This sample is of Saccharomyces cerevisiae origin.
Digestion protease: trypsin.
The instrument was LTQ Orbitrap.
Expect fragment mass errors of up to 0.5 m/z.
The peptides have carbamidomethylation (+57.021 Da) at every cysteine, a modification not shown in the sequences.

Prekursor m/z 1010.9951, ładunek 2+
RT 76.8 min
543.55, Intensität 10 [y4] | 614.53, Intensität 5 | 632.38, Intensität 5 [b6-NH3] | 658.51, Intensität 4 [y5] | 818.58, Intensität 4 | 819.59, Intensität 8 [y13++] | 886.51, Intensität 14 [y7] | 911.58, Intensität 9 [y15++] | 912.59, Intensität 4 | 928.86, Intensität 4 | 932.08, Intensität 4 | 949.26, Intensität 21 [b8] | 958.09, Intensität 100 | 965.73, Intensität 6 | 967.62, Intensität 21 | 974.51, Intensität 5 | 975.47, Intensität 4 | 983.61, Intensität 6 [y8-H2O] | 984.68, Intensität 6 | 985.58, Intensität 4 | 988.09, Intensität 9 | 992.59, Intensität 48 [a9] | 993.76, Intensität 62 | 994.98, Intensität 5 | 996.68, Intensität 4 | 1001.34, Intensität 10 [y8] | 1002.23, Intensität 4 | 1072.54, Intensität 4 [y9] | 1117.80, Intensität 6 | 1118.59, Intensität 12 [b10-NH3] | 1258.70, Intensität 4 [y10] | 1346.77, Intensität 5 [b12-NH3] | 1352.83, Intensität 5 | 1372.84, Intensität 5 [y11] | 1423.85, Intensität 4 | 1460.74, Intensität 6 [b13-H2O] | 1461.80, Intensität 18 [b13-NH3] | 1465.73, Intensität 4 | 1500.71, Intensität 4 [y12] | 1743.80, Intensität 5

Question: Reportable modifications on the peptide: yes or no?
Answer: Yes, specifically a heavy SILAC label on K17.

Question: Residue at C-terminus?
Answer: Lysine (K)

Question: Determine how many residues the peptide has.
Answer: Its length is 17 residues.

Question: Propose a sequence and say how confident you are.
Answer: QAAIHQNWADEVDYLNK[Label:13C(6)] [very high]

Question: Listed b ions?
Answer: b8.

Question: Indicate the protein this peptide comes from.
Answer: S-adenosylmethionine decarboxylase proenzyme (SPE2, P21182), residues 152 to 168.